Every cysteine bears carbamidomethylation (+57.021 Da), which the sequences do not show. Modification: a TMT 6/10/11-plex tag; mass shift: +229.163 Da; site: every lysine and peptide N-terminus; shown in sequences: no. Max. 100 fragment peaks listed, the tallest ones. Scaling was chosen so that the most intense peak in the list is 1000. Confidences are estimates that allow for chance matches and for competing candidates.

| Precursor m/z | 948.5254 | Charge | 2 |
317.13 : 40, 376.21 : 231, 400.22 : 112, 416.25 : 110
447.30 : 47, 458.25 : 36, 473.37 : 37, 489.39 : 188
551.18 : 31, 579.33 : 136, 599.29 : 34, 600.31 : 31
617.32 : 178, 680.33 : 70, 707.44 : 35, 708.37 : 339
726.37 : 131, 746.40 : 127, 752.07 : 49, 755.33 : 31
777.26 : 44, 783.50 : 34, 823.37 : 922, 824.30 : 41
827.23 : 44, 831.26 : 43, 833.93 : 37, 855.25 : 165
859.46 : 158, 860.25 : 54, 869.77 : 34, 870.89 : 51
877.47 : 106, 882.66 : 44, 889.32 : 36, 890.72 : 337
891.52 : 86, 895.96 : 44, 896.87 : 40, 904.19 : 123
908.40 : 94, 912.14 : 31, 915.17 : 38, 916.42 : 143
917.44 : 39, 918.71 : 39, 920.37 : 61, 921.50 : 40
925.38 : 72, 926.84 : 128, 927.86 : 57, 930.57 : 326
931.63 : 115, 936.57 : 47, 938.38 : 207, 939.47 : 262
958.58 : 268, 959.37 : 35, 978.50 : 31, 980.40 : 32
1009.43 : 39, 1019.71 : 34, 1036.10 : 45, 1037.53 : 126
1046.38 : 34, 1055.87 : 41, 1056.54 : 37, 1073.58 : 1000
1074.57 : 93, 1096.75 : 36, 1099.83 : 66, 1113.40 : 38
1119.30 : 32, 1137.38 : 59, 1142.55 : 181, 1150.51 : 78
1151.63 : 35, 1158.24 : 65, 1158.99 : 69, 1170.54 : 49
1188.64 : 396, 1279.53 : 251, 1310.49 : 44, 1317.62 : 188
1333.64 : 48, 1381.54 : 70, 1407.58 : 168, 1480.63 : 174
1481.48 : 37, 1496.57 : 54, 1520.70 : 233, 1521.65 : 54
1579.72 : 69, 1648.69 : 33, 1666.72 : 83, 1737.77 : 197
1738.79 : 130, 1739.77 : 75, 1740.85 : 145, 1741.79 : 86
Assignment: SVYEN(deam)DVLEQLK
Confidence: high
Mods: deamidation on N5; Elemental formula: C79[13C]8H140N16[15N]2O28; Calculated monoisotopic mass: 1895.0294 Da; Mass error: +3.6 ppm; Explained intensity: 58%; Cleavages seen: 11 of 11; Protein: Regulation of nuclear pre-mRNA domain-containing protein 1A (RPRD1A, Q96P16); Taxon: Homo sapiens; Observed mass: 1895.036 Da; Order taken from the database: none
What each peak is:
* 376.21 = y1
* 489.39 = y2
* 617.32 = y3
* 746.40 = y4
* 859.46 = y5
* 958.58 = y6
* 1073.58 = y7
* 1188.64 = y8
* 1317.62 = y9
* 1480.63 = y10
* 1579.72 = y11
* 317.13 = b1
* 416.25 = b2
* 579.33 = b3
* 708.37 = b4
* 823.37 = b5
* 938.38 = b6
* 1037.53 = b7
* 1150.51 = b8
* 1279.53 = b9
* 1407.58 = b10
* 1520.70 = b11
* 599.29 = y3-H2O
* 1056.54 = y7-NH3
* 1170.54 = y8-H2O
* 920.37 = b6-H2O
* 680.33 = a4
* 1009.43 = a7
* 939.47 = precursor-H2O(2+)
* 824.30 = b5+i
* 921.50 = b6-H2O+i
* 1074.57 = y7+i
* 1151.63 = b8+i
* 1481.48 = y10+i
* 1521.65 = b11+i

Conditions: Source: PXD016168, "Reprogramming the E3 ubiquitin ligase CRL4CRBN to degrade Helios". Species of origin: Homo sapiens. Sample details: run type: fraction series; strain: Jurkat; material: cells; health: T-cell acute lymphoblastic leukemia cell line; time: 4 hours; tmt channels: vehicle (DMSO) x3, ALV1 1 µM, ALV2 1 µM; fraction: 2. The enzyme used for digestion was trypsin. Setup: Orbitrap Fusion Lumos, CID. Expect fragment mass errors of up to 0.5 m/z.